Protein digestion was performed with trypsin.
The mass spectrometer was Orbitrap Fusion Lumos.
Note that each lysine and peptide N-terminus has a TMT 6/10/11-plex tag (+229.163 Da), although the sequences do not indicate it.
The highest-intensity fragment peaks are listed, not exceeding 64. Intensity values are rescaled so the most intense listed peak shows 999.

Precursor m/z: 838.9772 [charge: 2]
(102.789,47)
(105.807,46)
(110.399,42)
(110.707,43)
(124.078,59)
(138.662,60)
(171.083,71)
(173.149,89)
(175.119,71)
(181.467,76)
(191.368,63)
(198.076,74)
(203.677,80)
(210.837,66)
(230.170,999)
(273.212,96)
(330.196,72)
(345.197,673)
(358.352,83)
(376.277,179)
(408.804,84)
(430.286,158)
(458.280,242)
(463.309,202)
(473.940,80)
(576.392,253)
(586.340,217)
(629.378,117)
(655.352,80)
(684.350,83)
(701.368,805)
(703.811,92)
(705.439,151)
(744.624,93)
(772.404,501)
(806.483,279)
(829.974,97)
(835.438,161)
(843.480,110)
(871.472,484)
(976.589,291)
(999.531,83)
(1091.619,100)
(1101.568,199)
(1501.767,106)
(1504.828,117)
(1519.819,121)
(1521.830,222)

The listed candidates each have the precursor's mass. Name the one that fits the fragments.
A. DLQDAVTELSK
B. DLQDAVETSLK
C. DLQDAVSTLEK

A. Totals of matched b and y ions: 14 for A, 12 for B and 10 for C.

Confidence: firm
Fragment matches: 230.170 -> cleaved tag; 701.368 -> b4; 345.197 -> b1; 772.404 -> b5; 871.472 -> b6; 976.589 -> y7; 806.483 -> y5; 576.392 -> y3; 458.280 -> b2; 586.340 -> b3; 463.309 -> y2; 1101.568 -> b8; 376.277 -> y1; 430.286 -> a2; 705.439 -> y4; 843.480 -> a6; 1091.619 -> y8; 829.974 -> p-H2O²⁺